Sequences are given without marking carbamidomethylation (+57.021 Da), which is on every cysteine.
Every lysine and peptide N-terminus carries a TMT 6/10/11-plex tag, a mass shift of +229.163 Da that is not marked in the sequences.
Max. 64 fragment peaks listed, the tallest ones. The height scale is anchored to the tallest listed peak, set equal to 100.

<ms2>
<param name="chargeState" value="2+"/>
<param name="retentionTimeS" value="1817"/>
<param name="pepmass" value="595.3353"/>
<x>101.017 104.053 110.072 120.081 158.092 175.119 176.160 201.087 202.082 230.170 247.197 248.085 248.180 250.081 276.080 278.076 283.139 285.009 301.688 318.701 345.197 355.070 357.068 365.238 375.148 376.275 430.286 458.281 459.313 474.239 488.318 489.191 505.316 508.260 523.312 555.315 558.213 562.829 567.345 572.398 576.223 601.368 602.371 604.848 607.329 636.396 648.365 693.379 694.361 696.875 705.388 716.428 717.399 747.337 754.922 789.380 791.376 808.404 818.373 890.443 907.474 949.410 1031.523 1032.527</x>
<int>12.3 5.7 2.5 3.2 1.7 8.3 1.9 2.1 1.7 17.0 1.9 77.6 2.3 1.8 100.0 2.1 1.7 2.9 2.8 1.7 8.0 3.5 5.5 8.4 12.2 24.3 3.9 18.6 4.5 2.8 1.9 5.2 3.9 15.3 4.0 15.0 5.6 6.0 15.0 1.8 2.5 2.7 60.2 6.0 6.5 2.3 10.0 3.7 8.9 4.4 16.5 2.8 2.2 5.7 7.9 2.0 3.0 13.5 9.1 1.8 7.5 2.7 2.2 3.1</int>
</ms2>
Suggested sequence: EDVESIIR, 90%
Modified residues: only the fixed ones
Precursor error: +0.6 ppm
Matched intensity: 6%
Cleavages seen: 4 of 7
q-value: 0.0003
Measured neutral mass: 1188.656 Da
Fragment matches: tag ion 230.170, y1 175.119, y6 716.428, b2 474.239, b5 789.380, y4 488.318, y1-NH3 158.092

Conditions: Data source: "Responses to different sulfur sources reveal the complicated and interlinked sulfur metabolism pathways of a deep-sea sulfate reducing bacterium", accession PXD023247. The sample originates from Oceanidesulfovibrio marinus. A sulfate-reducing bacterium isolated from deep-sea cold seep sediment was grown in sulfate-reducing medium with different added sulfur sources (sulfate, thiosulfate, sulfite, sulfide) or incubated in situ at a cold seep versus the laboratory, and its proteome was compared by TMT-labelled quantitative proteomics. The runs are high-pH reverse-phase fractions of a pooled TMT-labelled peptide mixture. The sample: run type: fraction series; strain: CS1; material: cells. Digestion enzyme: trypsin. The peptide ions were fragmented by HCD; the mass spectrometer was Q Exactive Plus.